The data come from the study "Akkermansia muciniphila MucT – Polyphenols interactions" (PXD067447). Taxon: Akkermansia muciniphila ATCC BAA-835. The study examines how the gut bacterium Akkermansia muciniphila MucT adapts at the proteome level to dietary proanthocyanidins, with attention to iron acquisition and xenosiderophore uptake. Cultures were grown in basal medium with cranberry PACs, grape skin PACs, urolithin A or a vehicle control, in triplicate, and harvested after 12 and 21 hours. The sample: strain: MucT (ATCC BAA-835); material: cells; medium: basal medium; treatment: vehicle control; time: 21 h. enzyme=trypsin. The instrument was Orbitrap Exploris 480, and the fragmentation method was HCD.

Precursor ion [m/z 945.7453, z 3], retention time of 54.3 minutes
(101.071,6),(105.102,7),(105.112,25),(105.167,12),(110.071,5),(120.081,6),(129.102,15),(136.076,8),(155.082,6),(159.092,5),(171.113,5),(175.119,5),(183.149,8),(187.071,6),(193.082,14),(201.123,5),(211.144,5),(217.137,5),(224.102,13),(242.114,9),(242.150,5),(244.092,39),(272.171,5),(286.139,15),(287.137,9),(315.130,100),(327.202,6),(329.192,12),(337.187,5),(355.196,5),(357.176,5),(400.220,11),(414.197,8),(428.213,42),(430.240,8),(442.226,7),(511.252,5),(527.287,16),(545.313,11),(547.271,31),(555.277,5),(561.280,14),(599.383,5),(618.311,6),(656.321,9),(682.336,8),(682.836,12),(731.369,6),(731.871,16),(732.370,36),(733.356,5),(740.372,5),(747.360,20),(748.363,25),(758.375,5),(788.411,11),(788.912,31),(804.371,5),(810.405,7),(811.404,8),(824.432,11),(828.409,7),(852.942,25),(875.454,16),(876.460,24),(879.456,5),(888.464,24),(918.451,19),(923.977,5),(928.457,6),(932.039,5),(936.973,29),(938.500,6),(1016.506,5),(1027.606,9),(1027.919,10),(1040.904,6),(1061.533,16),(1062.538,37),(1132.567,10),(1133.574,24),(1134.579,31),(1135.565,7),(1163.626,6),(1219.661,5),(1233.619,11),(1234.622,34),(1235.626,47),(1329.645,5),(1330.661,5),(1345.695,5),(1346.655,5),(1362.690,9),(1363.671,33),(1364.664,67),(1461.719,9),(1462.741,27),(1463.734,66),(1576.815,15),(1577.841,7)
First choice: ADVAGSMTAAVKEWMEDCYTEPGSISS
ID confidence: probable
Other candidates: nothing close
Mass error: +2.0 ppm | Explained intensity: 6% | Bonds covered: 6 of 26 | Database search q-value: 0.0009 | Organism: Akkermansia muciniphila
Labelled peaks:
y6	547.271
b3	286.139
y2	193.082
b5	414.197
imm Y	136.076
b2	187.071
b4	357.176
imm W	159.092
Further peaks fit a co-eluting peptide: DAGAIVETAWKWMTGPR, charge 2, m/z 944.97; its peaks: y1 175.119, b3 244.092, y2 272.171, b4 315.130, y3 329.192, b5 428.213, y4 430.240, y5 561.280, b7 656.321, y6 747.360, b9 828.409, y7 875.454, y8 1061.533, y9 1132.567, y10 1233.619, y12 1461.719